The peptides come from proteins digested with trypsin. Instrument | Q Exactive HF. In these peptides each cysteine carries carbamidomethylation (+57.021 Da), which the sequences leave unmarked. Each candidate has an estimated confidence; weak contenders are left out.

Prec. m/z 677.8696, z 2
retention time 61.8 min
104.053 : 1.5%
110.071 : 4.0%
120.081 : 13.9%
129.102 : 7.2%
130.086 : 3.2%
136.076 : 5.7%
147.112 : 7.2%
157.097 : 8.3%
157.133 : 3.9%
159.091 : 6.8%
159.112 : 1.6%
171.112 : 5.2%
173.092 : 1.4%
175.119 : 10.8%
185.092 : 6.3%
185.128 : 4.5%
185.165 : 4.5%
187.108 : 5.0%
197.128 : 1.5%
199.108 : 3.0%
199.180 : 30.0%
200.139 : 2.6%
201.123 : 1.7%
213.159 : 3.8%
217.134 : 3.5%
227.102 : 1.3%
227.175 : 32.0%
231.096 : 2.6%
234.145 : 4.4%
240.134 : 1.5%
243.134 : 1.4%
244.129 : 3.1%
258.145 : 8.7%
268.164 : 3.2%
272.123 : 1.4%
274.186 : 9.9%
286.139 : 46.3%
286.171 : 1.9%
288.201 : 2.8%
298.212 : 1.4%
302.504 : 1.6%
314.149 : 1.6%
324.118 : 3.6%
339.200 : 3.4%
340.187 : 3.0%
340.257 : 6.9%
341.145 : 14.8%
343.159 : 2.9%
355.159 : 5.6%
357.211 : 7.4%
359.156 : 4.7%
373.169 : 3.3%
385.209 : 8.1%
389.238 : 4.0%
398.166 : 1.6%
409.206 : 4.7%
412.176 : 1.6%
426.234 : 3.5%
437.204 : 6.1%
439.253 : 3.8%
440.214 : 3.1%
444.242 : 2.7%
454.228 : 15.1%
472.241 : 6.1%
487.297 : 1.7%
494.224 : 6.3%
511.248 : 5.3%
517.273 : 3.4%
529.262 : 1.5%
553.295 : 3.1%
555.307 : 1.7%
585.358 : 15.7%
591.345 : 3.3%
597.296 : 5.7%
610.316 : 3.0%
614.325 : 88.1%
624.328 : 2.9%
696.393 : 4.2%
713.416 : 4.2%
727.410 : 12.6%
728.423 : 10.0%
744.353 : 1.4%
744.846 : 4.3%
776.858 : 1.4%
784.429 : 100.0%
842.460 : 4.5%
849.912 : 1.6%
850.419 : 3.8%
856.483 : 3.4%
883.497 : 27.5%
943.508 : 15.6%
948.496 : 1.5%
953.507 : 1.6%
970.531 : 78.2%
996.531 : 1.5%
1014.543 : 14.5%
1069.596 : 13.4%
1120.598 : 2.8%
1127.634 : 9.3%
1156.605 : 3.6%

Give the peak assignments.
129.102 is int(VG-28), 157.097 is int(VG), 159.112 is int(VS-28), 171.112 is int(GL), 175.119 is y(1), 185.165 is int(IV-28), 187.108 is int(VS), 213.159 is int(IV), 244.129 is int(SVG), 258.145 is a(3), 268.164 is int(GLP), 274.186 is y(2), 286.139 is b(3), 341.145 is int(PGGE), 343.159 is int(GGEV), 357.211 is a(4), 385.209 is b(4), 440.214 is int(PGGEV), 444.242 is a(5), 454.228 is b(5)-18, 472.241 is b(5), 517.273 is y(5), 553.295 is b(6)-18, 597.296 is y(6)-17, 610.316 is b(7)-18, 614.325 is y(6), 727.410 is y(7), 784.429 is y(8), 883.497 is y(9), 953.507 is y(10)-17, 970.531 is y(10), 1069.596 is y(11)

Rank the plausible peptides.
GDIVSVGLPGGEVR - 99%

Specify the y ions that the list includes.
y1, y2, y5, y6, y7, y8, y9, y10 and y11.